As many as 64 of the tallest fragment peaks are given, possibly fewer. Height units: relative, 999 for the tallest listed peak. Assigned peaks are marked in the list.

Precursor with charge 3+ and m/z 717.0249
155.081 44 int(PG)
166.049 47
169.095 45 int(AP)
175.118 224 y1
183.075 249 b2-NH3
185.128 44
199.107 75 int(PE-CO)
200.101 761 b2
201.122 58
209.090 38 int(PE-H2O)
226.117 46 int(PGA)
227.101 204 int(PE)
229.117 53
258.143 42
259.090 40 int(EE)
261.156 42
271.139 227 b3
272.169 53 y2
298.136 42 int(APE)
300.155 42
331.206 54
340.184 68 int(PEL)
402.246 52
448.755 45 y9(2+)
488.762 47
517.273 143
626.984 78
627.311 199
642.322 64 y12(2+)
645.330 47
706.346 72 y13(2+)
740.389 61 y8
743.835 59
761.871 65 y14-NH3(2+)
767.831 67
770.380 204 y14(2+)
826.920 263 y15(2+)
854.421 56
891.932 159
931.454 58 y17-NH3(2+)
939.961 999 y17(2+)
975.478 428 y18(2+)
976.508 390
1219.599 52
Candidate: AQAPELQQEEERPGAVGSPR
Match probability: 0.90
Elemental formula: C89H145N29O33
Monoisotopic mass: 2148.0560 Da
Bond coverage: 10 of 19
Protein match: IQ motif and SEC7 domain-containing protein 3 (Iqsec3, Q3TES0)
Residues: 239-258
Precursor neutral mass: 2148.053 Da
Order not fixed by the main ion series: A1-Q2, P4-E5, P13-S18

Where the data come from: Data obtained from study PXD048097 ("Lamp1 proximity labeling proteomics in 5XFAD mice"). The sample under study is from Mus musculus. The sample: treatment: proximity labeling with Lamp1 bait. Proteolytic enzyme: trypsin. Acquired on Q Exactive with HCD.